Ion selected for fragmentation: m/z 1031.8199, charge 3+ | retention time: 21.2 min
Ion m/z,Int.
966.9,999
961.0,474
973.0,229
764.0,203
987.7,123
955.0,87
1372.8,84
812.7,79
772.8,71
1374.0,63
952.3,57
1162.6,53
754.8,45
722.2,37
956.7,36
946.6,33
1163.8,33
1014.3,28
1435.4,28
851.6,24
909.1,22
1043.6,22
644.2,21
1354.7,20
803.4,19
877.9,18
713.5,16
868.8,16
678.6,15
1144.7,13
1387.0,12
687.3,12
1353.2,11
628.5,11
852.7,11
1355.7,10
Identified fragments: 851.6: y8; 1162.6: y11 +PTI; 1372.8: y13 +PL; 628.5: b3 +[TMT6plex]-LRE; 1043.6: b7; 966.9: b14²⁺; 946.6: y9-H2O; 852.7: y8 isotope; 1163.8: y11 isotope
Shortlist:
1. [TMT6plex]-LREQGTESRS[Phospho]ST[Phospho]PLPTISSSAENTR [long shot]
2. [TMT6plex]-LREQGTES[Phospho]RSST[Phospho]PLPTISSSAENTR [long shot]
3. [TMT6plex]-LREQGTESRSS[Phospho]T[Phospho]PLPTISSSAENTR [long shot]
4. [TMT6plex]-LREQGTES[Phospho]RS[Phospho]STPLPTISSSAENTR [long shot]
The peaks do not settle the modification site.
Measured neutral mass: 3092.438 Da

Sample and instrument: Species of origin: Homo sapiens. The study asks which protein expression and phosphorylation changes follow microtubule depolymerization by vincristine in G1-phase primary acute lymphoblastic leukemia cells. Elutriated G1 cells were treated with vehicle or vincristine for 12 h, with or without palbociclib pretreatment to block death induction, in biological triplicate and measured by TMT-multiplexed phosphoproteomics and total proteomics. The sample: strain: ALL-5 primary acute lymphoblastic leukemia cells; material: cells (G1 phase, elutriated); health: acute lymphoblastic leukemia; medium: Iscove's Modified Dulbecco's Medium with supplements; extract: phosphopeptide enriched (TiO2 and Fe-NTA). Protein digestion was performed with trypsin. Data were collected on Orbitrap Fusion Lumos. Expect fragment mass errors of up to 0.5 m/z.